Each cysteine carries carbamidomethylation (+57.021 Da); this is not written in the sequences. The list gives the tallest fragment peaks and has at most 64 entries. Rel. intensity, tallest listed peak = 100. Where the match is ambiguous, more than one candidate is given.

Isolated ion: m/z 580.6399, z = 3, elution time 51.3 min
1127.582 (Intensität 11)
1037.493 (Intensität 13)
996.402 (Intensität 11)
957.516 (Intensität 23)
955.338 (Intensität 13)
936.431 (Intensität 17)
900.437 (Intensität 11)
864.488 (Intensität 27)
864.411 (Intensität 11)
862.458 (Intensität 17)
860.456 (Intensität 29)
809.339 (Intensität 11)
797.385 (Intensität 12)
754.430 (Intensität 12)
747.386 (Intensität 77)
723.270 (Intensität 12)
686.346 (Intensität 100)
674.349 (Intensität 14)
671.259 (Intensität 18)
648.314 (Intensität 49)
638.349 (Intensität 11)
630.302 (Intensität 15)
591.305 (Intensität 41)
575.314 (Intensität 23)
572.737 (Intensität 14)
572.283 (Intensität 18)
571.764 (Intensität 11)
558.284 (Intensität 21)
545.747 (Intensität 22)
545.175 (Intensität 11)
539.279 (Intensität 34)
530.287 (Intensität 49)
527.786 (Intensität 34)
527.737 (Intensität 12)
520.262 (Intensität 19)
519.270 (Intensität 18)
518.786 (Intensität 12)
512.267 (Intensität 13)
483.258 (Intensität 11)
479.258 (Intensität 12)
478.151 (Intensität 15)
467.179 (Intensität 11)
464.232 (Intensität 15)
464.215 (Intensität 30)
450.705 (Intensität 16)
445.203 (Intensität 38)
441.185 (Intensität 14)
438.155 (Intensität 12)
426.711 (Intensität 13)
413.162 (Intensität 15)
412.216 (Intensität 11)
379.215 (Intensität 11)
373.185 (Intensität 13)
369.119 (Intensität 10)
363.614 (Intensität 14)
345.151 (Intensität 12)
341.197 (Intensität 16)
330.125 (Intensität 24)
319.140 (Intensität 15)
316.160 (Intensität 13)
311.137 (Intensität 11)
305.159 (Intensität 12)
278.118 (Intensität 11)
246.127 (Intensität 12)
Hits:
1. FPAEIQPPLVEEATAK [confident]
Elemental formula: C80H126N18O25
Calculated monoisotopic mass: 1738.9142 Da
Intensity explained: 44%
Cleavages seen: 9 of 15
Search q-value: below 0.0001
Neutral mass: 1738.898 Da
Ion assignments:
b6: 686.346
y7: 747.386
y6: 648.314
a5: 530.287
b4: 445.203
PAEIQ internal: 539.279
y10^2+: 527.786
y8: 860.456
EEA internal: 330.125
y9: 957.516
b5: 558.284
y5: 519.270
y6-18: 630.302
b3: 316.160
y10-18^2+: 518.786
y9^2+: 479.258

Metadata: Sample details: organism: Macaca fascicularis; material: sperm. Enzymatic digestion was performed using trypsin. The instrument in this experiment was timsTOF Pro.